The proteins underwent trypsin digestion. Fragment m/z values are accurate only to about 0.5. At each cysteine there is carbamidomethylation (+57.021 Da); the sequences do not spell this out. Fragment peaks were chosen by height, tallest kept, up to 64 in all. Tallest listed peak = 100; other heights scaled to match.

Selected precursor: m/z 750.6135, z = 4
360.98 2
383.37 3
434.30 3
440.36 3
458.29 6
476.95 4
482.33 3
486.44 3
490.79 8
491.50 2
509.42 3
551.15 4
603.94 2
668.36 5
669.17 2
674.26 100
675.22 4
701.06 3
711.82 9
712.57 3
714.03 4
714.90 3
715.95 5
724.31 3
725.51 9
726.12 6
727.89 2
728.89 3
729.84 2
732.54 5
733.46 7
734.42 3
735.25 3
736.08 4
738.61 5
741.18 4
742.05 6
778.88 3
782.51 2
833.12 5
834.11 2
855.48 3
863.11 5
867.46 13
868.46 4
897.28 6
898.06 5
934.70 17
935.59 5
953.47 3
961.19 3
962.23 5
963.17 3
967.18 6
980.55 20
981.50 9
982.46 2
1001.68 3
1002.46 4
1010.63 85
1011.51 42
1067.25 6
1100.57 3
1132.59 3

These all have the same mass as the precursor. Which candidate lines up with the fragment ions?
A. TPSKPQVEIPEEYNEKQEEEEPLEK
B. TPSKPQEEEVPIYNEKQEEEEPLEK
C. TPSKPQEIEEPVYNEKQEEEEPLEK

A fits best.

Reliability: 0.99
Marked peaks: 674.26: y16³⁺; 1010.63: y16²⁺; 980.55: b9; 934.70: y23³⁺; 867.46: b8; 711.82: y17³⁺; 981.50: b9 13C; 490.79: b9²⁺; 1002.46: y8; 868.46: b8 13C; 486.44: y4